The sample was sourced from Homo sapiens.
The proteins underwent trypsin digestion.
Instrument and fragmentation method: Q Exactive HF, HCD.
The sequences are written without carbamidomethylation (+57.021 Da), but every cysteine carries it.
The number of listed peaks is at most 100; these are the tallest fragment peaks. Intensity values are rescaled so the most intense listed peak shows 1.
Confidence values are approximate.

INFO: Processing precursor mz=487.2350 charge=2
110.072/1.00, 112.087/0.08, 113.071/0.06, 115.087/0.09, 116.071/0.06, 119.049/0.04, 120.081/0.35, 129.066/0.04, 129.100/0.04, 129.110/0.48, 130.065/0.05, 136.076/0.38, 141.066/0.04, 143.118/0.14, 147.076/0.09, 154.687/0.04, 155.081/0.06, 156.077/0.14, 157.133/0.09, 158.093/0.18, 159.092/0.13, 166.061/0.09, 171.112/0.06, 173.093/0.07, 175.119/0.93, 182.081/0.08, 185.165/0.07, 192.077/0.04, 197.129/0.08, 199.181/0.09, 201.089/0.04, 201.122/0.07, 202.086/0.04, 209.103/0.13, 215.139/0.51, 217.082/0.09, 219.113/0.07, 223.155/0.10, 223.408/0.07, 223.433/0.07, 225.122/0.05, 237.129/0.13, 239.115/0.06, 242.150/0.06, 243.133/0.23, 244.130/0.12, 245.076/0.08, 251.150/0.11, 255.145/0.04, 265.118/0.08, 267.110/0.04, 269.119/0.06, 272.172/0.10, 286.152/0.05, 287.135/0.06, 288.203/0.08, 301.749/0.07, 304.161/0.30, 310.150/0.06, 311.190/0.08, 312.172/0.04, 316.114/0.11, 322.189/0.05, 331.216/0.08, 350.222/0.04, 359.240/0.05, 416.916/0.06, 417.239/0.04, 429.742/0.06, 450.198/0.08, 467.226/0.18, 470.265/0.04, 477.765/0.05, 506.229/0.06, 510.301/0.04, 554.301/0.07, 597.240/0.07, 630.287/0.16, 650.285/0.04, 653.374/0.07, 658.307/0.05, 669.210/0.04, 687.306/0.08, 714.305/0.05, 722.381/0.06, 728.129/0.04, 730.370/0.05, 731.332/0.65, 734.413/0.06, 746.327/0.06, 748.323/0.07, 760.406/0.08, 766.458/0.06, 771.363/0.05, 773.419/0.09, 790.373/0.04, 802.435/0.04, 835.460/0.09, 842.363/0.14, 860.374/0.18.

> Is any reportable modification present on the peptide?
No, nothing to report.

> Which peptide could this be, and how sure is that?
LETYYER (high)

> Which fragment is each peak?
imm. R-NH3 112.087, imm. Y 136.076, y1-NH3 158.093, y1 175.119, a2 215.139, b2-H2O 225.122, b2 243.133, y2-H2O 286.152, y2-NH3 287.135, y2 304.161, y3-NH3 450.198, y3 467.226, y4 630.287, y5-NH3 714.305, y5 731.332, y6-H2O 842.363, y6 860.374

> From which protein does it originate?
Ganglioside-induced differentiation-associated protein 1 (GDAP1, Q8TB36), residues 276 to 282.